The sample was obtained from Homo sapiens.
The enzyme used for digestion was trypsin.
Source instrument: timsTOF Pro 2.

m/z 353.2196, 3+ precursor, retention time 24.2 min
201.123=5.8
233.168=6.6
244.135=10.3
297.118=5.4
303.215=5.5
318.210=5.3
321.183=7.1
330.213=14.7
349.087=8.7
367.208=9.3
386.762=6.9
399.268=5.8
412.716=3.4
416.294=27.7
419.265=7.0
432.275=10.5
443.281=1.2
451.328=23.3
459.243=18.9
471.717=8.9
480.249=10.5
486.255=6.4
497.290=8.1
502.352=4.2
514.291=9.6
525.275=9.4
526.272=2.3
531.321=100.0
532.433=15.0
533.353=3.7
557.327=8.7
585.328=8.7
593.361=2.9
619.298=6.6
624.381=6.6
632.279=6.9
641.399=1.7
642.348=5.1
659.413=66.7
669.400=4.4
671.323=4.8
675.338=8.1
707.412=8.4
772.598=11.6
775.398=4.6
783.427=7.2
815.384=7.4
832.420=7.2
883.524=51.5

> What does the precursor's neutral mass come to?
Neutral mass: 1056.637 Da; formula: (m/z − 1.00728) × 3.

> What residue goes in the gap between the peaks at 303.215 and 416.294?
Delta = 113.079; match: leucine or isoleucine (L/I) (residue mass 113.084).

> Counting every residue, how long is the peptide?
A total of 9 residues.

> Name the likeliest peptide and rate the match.
GVELKDIKR
Chance of being right: 0.99

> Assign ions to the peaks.
303.215: y2
330.213: y5++
386.762: y6++
399.268: y3-NH3
416.294: y3
486.255: internal ELKD
514.291: y4-NH3
531.321: y4
641.399: y5-H2O
642.348: b6
659.413: y5
883.524: b8

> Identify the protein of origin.
Complement component C9 (C9, P02748), residues 371 to 379.

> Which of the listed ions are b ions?
b6 and b8.

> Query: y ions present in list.
y2, y3, y4, y5 and y6.

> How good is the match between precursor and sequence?
Theory gives m/z 353.2170; the error is then +7.4 ppm.